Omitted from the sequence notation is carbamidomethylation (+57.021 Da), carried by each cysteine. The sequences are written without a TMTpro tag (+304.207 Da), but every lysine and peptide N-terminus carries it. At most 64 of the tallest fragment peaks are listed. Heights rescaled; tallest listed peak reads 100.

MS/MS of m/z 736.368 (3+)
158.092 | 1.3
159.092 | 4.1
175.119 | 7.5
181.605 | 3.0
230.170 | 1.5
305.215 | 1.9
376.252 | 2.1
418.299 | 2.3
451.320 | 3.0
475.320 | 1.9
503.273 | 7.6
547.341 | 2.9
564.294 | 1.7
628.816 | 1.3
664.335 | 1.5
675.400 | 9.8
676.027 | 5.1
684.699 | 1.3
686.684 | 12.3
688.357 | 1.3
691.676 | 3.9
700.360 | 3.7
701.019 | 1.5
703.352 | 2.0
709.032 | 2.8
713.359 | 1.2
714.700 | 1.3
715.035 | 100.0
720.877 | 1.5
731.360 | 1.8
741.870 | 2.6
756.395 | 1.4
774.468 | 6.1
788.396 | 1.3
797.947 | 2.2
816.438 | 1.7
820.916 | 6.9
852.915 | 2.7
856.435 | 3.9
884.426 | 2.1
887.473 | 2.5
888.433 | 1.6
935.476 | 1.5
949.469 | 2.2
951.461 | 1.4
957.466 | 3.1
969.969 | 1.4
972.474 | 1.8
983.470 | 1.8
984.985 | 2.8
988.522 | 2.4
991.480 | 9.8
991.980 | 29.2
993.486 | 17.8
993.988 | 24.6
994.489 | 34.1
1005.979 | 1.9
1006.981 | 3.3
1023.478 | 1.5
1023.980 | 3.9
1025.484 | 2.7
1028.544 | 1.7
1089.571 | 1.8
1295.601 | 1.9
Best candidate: no reliable match
Precursor neutral mass: 2206.082 Da

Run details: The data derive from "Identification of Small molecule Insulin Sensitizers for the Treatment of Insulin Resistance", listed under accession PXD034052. Biological source: Mus musculus. Recorded for this sample: multiplex: pooled TMTpro-16plex channels of mixed experimental conditions. enzyme=trypsin. The mass spectrometer used was Orbitrap Eclipse, with HCD as the fragmentation method.